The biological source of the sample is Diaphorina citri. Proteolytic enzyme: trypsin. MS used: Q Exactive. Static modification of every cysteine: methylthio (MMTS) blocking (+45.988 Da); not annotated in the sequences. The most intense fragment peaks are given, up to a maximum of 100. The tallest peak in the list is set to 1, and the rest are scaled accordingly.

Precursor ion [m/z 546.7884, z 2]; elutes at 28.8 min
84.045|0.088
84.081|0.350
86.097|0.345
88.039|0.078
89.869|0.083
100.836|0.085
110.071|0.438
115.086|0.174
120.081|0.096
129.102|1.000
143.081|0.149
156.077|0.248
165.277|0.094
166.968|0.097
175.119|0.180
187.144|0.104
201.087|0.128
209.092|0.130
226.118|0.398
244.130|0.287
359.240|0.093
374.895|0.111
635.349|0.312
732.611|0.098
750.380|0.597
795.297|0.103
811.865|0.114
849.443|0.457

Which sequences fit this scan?
DKVDEFALR
Certainty: 99%

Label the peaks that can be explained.
175.119: y1, 359.240: y3, 635.349: y5, 750.380: y6, 849.443: y7, 244.130: b2, 226.118: b2-H2O, 88.039: a1, 84.045: immonium E-H2O, 84.081: immonium K-NH3, 86.097: immonium L/I, 120.081: immonium F

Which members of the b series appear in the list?
b2.

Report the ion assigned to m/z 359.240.
At m/z 359.240 the ion is y3, which denotes the last 3 residues (ALR), charge 1+.

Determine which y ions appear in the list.
y1, y3, y5, y6 and y7.